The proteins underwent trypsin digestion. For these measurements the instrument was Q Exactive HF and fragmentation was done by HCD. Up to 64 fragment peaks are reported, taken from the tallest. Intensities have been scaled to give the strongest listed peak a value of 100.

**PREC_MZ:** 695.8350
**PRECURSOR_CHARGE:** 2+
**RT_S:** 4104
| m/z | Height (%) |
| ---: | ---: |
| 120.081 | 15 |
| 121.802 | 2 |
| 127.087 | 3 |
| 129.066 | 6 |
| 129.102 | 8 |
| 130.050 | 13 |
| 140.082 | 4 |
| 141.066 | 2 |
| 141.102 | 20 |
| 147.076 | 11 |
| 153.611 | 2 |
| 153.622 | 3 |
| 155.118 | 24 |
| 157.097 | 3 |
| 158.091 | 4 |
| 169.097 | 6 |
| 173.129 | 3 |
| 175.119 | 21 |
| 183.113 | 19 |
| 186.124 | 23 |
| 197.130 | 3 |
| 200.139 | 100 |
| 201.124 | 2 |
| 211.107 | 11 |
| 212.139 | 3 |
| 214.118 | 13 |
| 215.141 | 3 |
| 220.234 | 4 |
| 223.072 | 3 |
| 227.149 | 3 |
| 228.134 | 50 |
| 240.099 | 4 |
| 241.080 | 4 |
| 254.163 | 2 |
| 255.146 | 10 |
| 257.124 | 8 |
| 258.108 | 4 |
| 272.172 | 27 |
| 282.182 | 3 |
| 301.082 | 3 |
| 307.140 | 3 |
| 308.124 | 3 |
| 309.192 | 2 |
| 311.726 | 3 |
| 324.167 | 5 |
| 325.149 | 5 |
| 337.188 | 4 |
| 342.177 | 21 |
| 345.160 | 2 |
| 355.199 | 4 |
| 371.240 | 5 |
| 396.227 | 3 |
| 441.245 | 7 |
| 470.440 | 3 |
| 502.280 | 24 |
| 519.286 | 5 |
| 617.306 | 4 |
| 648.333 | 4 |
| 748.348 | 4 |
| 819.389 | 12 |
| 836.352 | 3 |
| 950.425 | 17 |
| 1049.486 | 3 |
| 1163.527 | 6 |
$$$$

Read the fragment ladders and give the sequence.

The precursor's neutral mass is 1389.655 Da, given m/z 695.8350 and charge 2+.

y series, C-terminal end first, starting from the mass of water plus a proton (19.018):
y1 175.119: +156.101 = R
y2 272.172: +97.053 = P
y3 371.240: +99.068 = V
y4 502.280: +131.040 = M
y5 617.306: +115.026 = D
y6 748.348: +131.042 = M
y7 819.389: +71.041 = A
y8 950.425: +131.036 = M
y9 1049.486: +99.061 = V
y10 1163.527: +114.041 = N
Last y -> MH+ (whole peptide): 227.14 = possibly A + R, or L/I + N, or Q + V

b series, reading in from the N-terminus, initial value a proton (1.007):
b2 228.134: +227.127 = possibly A + R, or L/I + N, or Q + V
b3 342.177: +114.043 = N
b4 441.245: +99.068 = V

Reading, N- to C-terminus: [gap 227.127]NVMAMDMVPR (unresolved stretches are given as masses).

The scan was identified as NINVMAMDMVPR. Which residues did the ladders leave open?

- NI: calculated 227.127, observed 227.127
The whole peptide comes to 1389.657 Da, against 1389.655 measured.

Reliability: 99%
Peak assignments:
ion	m/z
a2	200.139
b2	228.134
y2	272.172
y4	502.280
internal-NV-CO	186.124
b3	342.177
y1	175.119
y8	950.425
internal-NV	214.118
y7	819.389
b2-NH3	211.107
y2-NH3	255.146
b4	441.245
y10	1163.527
b3-NH3	325.149
b3-H2O	324.167
y3	371.240
y6	748.348
y5	617.306
y1-NH3	158.091
y9	1049.486
internal-VP	197.130
y2-H2O	254.163
internal-NVM	345.160